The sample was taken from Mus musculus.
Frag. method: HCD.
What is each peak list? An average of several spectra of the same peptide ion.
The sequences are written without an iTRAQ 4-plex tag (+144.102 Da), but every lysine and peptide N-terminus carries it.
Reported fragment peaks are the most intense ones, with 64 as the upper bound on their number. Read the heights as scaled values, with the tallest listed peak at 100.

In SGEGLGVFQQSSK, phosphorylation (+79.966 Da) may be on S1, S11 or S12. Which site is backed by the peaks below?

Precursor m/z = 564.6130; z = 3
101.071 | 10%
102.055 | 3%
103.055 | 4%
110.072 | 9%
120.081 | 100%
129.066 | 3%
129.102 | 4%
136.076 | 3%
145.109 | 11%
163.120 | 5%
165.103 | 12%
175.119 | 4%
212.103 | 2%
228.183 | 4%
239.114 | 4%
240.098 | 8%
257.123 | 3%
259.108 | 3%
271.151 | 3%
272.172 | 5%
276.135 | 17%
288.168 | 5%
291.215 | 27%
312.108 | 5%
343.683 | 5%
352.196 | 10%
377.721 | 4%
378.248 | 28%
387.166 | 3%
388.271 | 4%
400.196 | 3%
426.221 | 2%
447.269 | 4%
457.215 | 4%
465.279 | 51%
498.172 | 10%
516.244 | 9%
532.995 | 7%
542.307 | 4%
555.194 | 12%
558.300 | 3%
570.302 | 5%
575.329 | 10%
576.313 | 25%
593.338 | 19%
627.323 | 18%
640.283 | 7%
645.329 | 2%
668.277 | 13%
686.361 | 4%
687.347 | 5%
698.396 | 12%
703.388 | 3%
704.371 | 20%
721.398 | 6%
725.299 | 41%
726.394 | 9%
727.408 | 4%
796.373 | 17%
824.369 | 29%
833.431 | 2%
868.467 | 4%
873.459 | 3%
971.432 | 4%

The signal assigned to y_3 at 465.279, b_6 at 725.299 and b_7 at 824.369 is compatible with S1 and not with S11. Take y_3 at 465.279, b_6 at 725.299 and b_7 at 824.369: this evidence fits S1 and not S12. S[Phospho]GEGLGVFQQSSK, with S1 as the site.

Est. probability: 99%
Assigned peaks: 120.081 [F immonium], 465.279 [y_3], 725.299 [b_6], 824.369 [b_7], 378.248 [y_2], 291.215 [y_1], 576.313 [y_4-NH3], 704.371 [y_5-NH3], 593.338 [y_4], 627.323 [b_6-H3PO4], 796.373 [a_7], 276.135 [int(FQ)], 668.277 [b_5], 555.194 [b_4], 145.109 [whole tag], 101.071 [Q immonium], 352.196 [y_5-H2O^2], 498.172 [b_3], 575.329 [y_4-H2O], 726.394 [b_7-H3PO4], 640.283 [a_5], 721.398 [y_5], 312.108 [b_1], 288.168 [y_4-H2O^2], 570.302 [b_5-H3PO4], 868.467 [y_6], 727.408 [b_7-H3PO4 13C], 457.215 [b_4-H3PO4], 447.269 [y_3-H2O], 971.432 [b_8], 703.388 [y_5-H2O], 873.459 [b_8-H3PO4], 400.196 [b_3-H3PO4], 271.151 [b_2-H3PO4], 102.055 [E immonium], 257.123 [int(QQ)], 426.221 [y_6-NH3^2]